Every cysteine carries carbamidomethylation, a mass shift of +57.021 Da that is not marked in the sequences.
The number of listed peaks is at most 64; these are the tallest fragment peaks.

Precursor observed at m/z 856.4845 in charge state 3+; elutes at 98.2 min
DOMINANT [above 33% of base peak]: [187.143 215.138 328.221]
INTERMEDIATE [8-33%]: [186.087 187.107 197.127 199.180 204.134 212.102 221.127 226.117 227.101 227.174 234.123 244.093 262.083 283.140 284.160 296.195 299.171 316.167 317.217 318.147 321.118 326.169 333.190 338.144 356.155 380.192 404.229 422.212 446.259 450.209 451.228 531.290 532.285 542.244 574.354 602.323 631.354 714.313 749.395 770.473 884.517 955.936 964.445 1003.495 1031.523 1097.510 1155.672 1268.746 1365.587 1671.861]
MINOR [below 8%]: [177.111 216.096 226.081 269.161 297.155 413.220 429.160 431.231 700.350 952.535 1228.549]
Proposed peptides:
1. TILISVMLANNEIGTINPVKEIGK | 90%
Mods: none
Monoisotopic mass: 2566.4404 Da
Error: -3.4 ppm
From protein: Cysteine desulfurase IscS (iscS, A0A0K2GIC1)
Protein's organism: Nitrospira moscoviensis
Observed mass: 2566.432 Da
Order taken from the database: T1-I2, I4-E12, G14-I16, P18-V19, G23-K24
Interpreted peaks: y2 204.13; y3 317.22; y4 446.26; y5 574.35; y7 770.47; y8 884.52; y11 1155.67; y12 1268.75; b2 215.14; b3 328.22; y2-17 187.11; b2-18 197.13; a2 187.14; internal-LAN 299.17; internal-MLA 316.17; internal-SVM 318.15; internal-ISVM 431.23

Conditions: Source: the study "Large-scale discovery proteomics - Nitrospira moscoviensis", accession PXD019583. Biological source: Nitrospira moscoviensis. Proteolysis: trypsin. Note that the instrument was Q Exactive.